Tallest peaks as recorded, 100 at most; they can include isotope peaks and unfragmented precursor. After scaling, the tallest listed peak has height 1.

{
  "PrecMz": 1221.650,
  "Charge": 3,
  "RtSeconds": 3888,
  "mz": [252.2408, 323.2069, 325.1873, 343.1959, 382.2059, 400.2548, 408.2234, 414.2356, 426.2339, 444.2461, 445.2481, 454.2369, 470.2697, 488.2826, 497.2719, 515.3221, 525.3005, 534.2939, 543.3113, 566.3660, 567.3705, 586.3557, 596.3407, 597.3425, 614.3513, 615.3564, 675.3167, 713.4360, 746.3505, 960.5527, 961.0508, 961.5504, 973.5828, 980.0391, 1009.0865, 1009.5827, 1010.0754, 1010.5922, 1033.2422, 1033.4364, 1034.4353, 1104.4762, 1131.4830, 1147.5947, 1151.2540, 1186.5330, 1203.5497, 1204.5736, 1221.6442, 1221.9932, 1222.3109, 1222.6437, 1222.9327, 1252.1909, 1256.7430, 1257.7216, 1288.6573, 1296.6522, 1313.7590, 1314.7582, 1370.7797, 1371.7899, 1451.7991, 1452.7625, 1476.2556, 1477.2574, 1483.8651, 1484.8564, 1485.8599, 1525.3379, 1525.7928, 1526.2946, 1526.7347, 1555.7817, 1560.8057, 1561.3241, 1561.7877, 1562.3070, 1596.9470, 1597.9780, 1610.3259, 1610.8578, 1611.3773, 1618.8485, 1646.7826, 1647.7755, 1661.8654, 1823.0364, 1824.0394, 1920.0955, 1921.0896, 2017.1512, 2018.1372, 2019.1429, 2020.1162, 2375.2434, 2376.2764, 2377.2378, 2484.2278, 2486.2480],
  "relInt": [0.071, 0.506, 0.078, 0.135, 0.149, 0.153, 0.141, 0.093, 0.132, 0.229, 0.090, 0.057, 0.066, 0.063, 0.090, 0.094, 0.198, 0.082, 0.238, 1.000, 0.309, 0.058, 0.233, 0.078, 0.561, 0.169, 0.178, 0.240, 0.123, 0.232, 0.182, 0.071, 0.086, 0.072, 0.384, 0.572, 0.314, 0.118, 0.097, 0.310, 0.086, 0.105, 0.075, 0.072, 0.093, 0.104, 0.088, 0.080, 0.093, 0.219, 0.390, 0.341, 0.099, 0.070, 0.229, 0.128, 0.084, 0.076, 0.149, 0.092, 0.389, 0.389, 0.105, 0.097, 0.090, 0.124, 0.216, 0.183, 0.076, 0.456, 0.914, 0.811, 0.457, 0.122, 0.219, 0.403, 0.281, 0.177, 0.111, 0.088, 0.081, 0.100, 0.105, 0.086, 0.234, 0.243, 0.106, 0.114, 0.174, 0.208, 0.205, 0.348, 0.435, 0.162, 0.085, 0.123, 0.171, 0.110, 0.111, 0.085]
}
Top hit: VDKTVAPSTC[Propionamide]SKPTC[Carbamidomethyl]PPPELLGGPSVFIFPPKPK (more likely than not)
Precursor neutral mass: 3661.928 Da
Peak identities:
y5	566.3660
y6	713.4360
y8	973.5828
y11	1256.7430
y12	1313.7590
y13	1370.7797
y14	1483.8651
y15	1596.9470
y17	1823.0364
y18	1920.0955
y18++	960.5527
y19	2017.1512
y19++	1009.0865
y23++	1252.1909
y29++	1560.8057
y30++	1610.3259
b3	343.1959
b4	444.2461
b5	543.3113
b6	614.3513
b12	1288.6573
b15	1646.7826
b3-H2O	325.1873
b4-H2O	426.2339
b5-H2O	525.3005
b6-H2O	596.3407
b24-H2O	2486.2480
a6	586.3557
parent+++	1221.6442
int. PPK	323.2069
int. KTVA	400.2548
int. SKPT	414.2356
int. PPPEL	534.2939
int. PSTC[Propionamide]SK	675.3167
b4 13C	445.2481
y5 13C	567.3705
b6-H2O 13C	597.3425
b6 13C	615.3564
y18++ 13C	961.0508
y18++ 13C2	961.5504
y19++ 13C	1009.5827
y19++ 13C2	1010.0754
y12 13C	1314.7582
y13 13C	1371.7899
y14 13C	1484.8564
y14 13C2	1485.8599
b15 13C	1647.7755
y17 13C	1824.0394
y18 13C	1921.0896

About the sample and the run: The biological source of the sample is Mus musculus. Sample conditions: strain: C57BL/6; material: forebrain; time: postnatal day 0; genotype: Mettl14 conditional knockout (Nestin-Cre); treatment: IgG control pull-down; extract: co-immunoprecipitation, in-gel digest. Digested with trypsin. Note that the data were acquired on Q Exactive Plus with HCD fragmentation.